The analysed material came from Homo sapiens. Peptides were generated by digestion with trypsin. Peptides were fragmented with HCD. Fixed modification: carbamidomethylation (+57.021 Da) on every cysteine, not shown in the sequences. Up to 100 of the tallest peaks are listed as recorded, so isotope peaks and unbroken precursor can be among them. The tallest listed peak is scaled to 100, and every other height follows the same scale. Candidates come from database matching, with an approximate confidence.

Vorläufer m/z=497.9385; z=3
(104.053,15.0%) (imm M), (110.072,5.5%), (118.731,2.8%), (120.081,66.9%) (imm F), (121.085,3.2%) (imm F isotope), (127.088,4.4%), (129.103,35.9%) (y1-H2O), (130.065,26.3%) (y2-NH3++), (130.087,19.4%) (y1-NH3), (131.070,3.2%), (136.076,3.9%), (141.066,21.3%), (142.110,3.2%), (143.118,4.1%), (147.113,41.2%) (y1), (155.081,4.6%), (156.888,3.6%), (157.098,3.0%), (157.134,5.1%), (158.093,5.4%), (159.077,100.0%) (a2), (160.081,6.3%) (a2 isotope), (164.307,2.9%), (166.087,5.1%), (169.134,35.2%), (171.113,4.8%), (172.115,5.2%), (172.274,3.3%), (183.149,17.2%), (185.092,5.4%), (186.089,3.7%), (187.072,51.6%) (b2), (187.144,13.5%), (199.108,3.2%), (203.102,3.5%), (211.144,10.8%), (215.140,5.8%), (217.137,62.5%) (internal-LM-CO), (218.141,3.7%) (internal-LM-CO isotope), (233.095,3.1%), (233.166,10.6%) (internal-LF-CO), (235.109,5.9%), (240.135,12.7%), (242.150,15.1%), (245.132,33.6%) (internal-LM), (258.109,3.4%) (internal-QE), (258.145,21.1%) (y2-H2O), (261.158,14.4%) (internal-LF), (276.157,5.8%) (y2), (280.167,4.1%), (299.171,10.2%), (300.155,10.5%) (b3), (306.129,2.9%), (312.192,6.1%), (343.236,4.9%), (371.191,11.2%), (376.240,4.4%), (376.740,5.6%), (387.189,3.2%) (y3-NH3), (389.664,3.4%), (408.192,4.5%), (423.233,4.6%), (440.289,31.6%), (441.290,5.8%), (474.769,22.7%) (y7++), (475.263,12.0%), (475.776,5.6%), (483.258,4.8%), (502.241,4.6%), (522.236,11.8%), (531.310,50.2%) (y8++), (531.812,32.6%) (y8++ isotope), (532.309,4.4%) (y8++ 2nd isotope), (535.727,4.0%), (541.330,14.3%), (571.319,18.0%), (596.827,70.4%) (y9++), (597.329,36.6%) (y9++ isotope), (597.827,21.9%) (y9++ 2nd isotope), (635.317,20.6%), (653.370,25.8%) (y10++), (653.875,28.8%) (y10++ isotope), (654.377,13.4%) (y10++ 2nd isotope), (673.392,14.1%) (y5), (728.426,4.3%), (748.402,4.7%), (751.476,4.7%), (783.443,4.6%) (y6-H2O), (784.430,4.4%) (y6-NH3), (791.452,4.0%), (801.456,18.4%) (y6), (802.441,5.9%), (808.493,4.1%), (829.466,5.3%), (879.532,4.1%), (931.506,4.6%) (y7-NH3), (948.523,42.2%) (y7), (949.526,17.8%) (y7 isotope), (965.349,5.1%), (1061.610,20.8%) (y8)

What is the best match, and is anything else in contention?
#1 DALMLFQRLQEK (very strong)
Likely interfering peptide: IQEMFPLLNM(ox)NK, 3+, precursor 498.59. Ions: b2 242.150, b3 371.191, y3 408.192, y4 522.236, y5 635.317, y6 748.402